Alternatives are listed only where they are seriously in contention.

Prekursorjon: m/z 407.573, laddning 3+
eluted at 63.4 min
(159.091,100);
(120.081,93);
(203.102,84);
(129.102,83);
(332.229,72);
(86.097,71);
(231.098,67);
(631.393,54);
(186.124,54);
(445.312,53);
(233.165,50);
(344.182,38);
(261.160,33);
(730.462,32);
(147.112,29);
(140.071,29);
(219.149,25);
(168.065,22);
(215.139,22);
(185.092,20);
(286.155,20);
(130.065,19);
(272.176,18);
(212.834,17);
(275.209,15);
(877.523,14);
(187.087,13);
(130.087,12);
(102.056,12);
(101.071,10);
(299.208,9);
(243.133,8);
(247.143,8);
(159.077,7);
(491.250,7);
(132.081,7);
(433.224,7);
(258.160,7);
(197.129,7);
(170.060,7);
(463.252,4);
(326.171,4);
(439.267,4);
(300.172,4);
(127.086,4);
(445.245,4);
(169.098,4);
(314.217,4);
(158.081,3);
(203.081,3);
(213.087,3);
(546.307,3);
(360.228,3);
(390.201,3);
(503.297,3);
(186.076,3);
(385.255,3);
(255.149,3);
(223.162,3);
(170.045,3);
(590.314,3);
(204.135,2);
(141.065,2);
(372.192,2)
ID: TELFVWIGKK
Certainty: very high
PTMs: none
Theoretical neutral mass: 1219.6965 Da
Cleavages seen: 8 of 9
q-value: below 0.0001
Neutral mass: 1219.697 Da
Residues whose order the peaks leave open: T1-E2
Peaks accounted for:
ion	m/z
immonium L/I	86.097
immonium E	102.056
immonium F	120.081
y1-H2O	129.102
y1-NH3	130.087
y1	147.112
immonium W	159.091
internal-GK	186.124
a2	203.102
b2-H2O	213.087
internal-EL-CO	215.139
internal-FV-CO	219.149
y4²⁺	223.162
b2	231.098
internal-LF-CO	233.165
internal-EL	243.133
internal-FV	247.143
internal-VW-CO	258.160
internal-LF	261.160
internal-WI-CO	272.176
y2	275.209
internal-VW	286.155
internal-IGK	299.208
internal-WI	300.172
y3-H2O	314.217
b3-H2O	326.171
y3	332.229
b3	344.182
internal-LFV	360.228
internal-ELF-H2O	372.192
internal-ELF	390.201
internal-FVW	433.224
y7²⁺	439.267
y4	445.312
a4	463.252
b4	491.250
internal-LFVW	546.307
b5	590.314
y5	631.393
y6	730.462
y7	877.523

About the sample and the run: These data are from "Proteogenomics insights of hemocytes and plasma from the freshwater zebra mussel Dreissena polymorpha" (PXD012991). The specimen is from Dreissena polymorpha. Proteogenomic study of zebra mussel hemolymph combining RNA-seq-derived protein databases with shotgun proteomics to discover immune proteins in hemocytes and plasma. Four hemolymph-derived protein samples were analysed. Peptides were produced with trypsin as the protease. Source instrument: Q Exactive.